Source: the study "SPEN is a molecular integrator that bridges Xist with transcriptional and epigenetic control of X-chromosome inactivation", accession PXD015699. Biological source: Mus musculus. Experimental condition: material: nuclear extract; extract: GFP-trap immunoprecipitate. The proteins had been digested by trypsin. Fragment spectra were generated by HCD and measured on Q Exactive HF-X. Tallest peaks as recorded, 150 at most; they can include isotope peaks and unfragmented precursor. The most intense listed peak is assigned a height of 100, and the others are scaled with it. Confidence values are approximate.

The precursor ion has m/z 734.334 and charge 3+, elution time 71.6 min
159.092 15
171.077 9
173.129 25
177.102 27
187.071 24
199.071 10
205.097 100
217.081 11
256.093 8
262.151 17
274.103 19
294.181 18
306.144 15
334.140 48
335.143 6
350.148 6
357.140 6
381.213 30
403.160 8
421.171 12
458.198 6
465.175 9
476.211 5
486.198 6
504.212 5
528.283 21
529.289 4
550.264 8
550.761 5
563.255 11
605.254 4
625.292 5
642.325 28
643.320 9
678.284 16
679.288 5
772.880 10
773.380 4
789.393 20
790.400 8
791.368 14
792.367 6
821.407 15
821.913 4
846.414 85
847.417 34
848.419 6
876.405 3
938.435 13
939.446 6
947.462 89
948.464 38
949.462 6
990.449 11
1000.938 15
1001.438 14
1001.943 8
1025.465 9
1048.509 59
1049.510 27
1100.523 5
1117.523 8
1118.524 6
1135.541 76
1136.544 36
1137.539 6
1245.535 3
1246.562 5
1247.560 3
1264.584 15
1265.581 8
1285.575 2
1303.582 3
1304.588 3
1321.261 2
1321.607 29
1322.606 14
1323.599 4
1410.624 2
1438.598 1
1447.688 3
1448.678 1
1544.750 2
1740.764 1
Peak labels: 262.151 [y2], 563.255 [y4], 678.284 [y5], 791.368 [y6], 938.435 [y7], 1025.465 [y8], 1000.938 [y16++], 876.405 [b8], 990.449 [b9], 1410.624 [b12], 1245.535 [b11-H2O], 173.129 [a2], 159.092 [imm. W], 679.288 [y5 isotope], 792.367 [y6 isotope], 939.446 [y7 isotope], 1001.438 [y16++ isotope], 1001.943 [y16++ 2nd isotope]
Interpretation: SLSSSREENWSFLDWDSR 90%
Elemental formula: C95H137N27O34
Species: Mus musculus
Measured neutral mass: 2199.980 Da
Probably co-isolated: FGESTTGFNFSFK, charge 2, m/z 734.84; its peaks: 205.097 [b2], 294.181 [y2], 334.140 [b3], 381.213 [y3], 421.171 [b4], 528.283 [y4], 642.325 [y5], 789.393 [y6], 846.414 [y7], 947.462 [y8], 1048.509 [y9], 1135.541 [y10], 1264.584 [y11], 1321.607 [y12]